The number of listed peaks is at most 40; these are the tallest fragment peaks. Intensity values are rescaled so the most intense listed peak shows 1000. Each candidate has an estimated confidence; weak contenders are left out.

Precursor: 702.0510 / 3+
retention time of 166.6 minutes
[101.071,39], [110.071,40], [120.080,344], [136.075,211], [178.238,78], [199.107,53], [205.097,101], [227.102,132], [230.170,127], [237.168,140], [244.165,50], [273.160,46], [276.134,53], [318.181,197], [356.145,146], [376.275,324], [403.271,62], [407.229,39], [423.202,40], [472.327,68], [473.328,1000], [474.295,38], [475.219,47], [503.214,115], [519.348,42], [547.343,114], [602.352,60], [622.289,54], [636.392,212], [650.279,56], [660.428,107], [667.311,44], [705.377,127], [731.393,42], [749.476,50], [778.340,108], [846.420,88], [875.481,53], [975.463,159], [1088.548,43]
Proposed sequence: FGLIPEEFFQFLYPK[TMT6plex] (85%)
Monoisotopic mass: 2103.1284 Da | Mass error: +1.3 ppm | Matched intensity: 71% | Cleavages seen: 6 of 14 | Source protein: ATP synthase subunit b (ATP5PB, A0ABI7Z181) | Species: Felis catus | Neutral mass: 2103.131 Da | Order not fixed by the main ion series: F1-G2, I4-F11
Matched peaks:
[101.071,39] [immonium Q], [110.071,40] [unassigned], [120.080,344] [immonium F], [136.075,211] [immonium Y], [178.238,78] [unassigned], [199.107,53] [int(PE-CO)], [205.097,101] [b2], [227.102,132] [int(PE)], [230.170,127] [tag ion], [237.168,140] [y2²⁺], [244.165,50] [unassigned], [273.160,46] [unassigned], [276.134,53] [int(FQ)], [318.181,197] [b3], [356.145,146] [int(PEE)], [376.275,324] [y1], [403.271,62] [unassigned], [407.229,39] [unassigned], [423.202,40] [int(FFQ)], [472.327,68] [unassigned], [473.328,1000] [y2], [474.295,38] [unassigned], [475.219,47] [unassigned], [503.214,115] [int(PEEF)], [519.348,42] [unassigned], [547.343,114] [unassigned], [602.352,60] [unassigned], [622.289,54] [unassigned], [636.392,212] [y3], [650.279,56] [int(PEEFF)], [660.428,107] [unassigned], [667.311,44] [unassigned], [705.377,127] [unassigned], [731.393,42] [unassigned], [749.476,50] [y4], [778.340,108] [int(PEEFFQ)], [846.420,88] [unassigned], [875.481,53] [unassigned], [975.463,159] [unassigned], [1088.548,43] [unassigned]

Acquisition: Species: Felis catus. Recorded for this sample: material: kidney medulla. Digestion of the proteins employed trypsin. The data come from Orbitrap Fusion Lumos.